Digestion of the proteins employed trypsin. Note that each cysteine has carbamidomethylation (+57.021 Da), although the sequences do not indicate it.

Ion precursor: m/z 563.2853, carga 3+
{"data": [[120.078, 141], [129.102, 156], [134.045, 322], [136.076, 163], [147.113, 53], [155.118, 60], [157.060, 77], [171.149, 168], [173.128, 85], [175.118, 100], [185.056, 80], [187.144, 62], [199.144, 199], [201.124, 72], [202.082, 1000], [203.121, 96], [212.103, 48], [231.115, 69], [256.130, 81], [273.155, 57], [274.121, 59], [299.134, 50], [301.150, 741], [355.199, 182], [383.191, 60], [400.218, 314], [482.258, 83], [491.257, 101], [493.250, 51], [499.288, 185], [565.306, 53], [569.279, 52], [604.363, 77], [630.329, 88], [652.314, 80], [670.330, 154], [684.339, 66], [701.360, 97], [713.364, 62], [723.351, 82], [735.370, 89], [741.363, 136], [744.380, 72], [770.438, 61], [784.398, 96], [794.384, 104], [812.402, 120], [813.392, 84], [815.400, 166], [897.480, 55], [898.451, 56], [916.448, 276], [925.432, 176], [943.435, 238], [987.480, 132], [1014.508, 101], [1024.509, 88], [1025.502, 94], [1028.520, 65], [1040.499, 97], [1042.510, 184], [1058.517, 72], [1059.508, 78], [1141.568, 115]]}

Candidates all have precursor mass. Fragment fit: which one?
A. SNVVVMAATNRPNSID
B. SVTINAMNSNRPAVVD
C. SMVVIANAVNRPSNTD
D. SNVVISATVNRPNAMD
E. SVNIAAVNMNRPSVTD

A = SNVVVMAATNRPNSID. b and y ions with a match: 10 for A, 1 for B, 1 for C, 5 for D and 3 for E.

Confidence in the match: almost certain
Fragment annotation: 134.045 = y1+ | 171.149 = int VV-CO | 173.128 = int SI-CO | 185.056 = b2-NH3+ | 199.144 = int VV | 201.124 = int SI | 202.082 = b2+ | 203.121 = int VM-CO | 212.103 = int PN | 231.115 = int VM | 273.155 = a3+ | 274.121 = int MAA | 299.134 = int PNS | 301.150 = b3+ | 383.191 = b4-NH3+ | 400.218 = b4+ | 482.258 = b5-NH3+ | 499.288 = b5+ | 630.329 = b6+ | 684.339 = b7-NH3+ | 701.360 = b7+ | 735.370 = y14-NH3++ | 815.400 = y7+ | 916.448 = y8+ | 1058.517 = y10+